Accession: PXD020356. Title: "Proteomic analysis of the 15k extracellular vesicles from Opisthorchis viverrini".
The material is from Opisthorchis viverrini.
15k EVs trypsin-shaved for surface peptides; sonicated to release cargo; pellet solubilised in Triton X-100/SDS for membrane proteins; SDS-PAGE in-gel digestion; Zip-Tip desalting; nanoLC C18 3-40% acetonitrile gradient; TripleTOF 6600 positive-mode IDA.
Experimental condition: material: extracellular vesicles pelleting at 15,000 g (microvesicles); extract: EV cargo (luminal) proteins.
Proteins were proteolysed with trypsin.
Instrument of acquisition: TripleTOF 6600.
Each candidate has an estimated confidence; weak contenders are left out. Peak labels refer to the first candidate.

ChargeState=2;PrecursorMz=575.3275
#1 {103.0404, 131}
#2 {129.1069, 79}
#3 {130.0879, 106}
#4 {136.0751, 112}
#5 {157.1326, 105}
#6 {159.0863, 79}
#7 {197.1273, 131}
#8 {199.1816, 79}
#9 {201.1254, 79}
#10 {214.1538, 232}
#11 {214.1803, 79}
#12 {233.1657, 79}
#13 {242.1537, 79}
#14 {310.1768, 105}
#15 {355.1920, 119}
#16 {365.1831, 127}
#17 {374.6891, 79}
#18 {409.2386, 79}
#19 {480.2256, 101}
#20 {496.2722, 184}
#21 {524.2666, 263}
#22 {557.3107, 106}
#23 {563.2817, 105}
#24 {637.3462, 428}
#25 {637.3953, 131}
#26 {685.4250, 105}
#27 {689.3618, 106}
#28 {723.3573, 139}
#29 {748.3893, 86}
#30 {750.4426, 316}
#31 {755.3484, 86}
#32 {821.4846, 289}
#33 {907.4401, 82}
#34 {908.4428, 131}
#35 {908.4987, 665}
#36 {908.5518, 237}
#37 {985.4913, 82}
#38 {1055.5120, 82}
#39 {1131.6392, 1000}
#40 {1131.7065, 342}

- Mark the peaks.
  310.1768 (y2), 409.2386 (y3), 524.2666 (y4), 637.3462 (y5), 750.4426 (y6), 821.4846 (y7), 908.4987 (y8), 242.1537 (b2), 130.0879 (y1-NH3), 496.2722 (b5-NH3), 214.1538 (a2), 136.0751 (imm. Y)

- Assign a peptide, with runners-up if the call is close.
  QLSALIDVYK
Assignment confidence: 99%

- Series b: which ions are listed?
  b2.

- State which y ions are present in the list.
  y2, y3, y4, y5, y6, y7 and y8.